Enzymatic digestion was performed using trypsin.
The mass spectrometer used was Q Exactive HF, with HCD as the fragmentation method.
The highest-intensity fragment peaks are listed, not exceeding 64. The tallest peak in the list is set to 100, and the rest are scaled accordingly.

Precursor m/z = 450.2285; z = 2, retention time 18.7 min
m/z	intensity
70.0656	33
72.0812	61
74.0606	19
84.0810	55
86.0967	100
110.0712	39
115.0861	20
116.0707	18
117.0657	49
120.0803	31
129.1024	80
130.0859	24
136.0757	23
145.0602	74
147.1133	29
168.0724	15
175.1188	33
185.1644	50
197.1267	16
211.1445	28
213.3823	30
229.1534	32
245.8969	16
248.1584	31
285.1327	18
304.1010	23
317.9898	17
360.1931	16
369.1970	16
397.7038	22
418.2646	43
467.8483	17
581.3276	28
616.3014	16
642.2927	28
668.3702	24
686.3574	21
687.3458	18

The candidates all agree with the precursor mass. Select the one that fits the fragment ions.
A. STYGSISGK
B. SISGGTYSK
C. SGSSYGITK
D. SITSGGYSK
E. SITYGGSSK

C, peptide SGSSYGITK. Matched b and y ions by option: 1 for A, 1 for B, 6 for C, 1 for D and 1 for E.

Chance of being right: 0.99
Identified fragments:
| m/z | ion |
|---|---|
| 86.0967 | immonium L/I |
| 129.1024 | y1-H2O |
| 145.0602 | b2 |
| 84.0810 | immonium K-NH3 |
| 117.0657 | a2 |
| 418.2646 | y4 |
| 248.1584 | y2 |
| 147.1133 | y1 |
| 581.3276 | y5 |
| 668.3702 | y6 |
| 130.0859 | y1-NH3 |
| 136.0757 | immonium Y |
| 397.7038 | y8-H2O++ |
| 74.0606 | immonium T |
| 369.1970 | y7-H2O++ |